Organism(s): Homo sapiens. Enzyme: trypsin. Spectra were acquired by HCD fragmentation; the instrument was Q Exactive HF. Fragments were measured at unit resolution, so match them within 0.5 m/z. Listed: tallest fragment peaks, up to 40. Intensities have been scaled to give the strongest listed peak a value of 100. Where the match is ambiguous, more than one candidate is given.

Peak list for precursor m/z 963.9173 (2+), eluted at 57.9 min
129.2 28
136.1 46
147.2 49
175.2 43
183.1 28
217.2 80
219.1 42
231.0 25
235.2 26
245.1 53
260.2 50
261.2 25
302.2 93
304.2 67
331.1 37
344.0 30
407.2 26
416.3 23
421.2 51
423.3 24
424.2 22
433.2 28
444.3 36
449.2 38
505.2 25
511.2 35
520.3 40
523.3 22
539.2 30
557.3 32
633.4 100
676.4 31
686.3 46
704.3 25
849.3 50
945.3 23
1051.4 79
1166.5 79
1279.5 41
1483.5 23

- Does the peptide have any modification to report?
  No modifications to list.

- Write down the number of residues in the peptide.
  Peptide length = 17 residues.

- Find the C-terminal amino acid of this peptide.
  That is arginine (R).

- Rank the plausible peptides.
  AQPFGFIDSDTDAEEER [near certain]

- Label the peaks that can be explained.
  175.2: y1 | 183.1: b2-NH3 | 304.2: y2 | 416.3: a4 | 433.2: y3 | 444.3: b4 | 633.4: y5 | 849.3: y7 | 1051.4: y9 | 1166.5: y10 | 1279.5: y11 | 1483.5: y13

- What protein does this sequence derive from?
  Mediator of DNA damage checkpoint protein 1 (MDC1, Q14676), residues 321 to 337.

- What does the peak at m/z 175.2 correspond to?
  The peak at m/z 175.2 is y1: the last residue (R), charge 1+.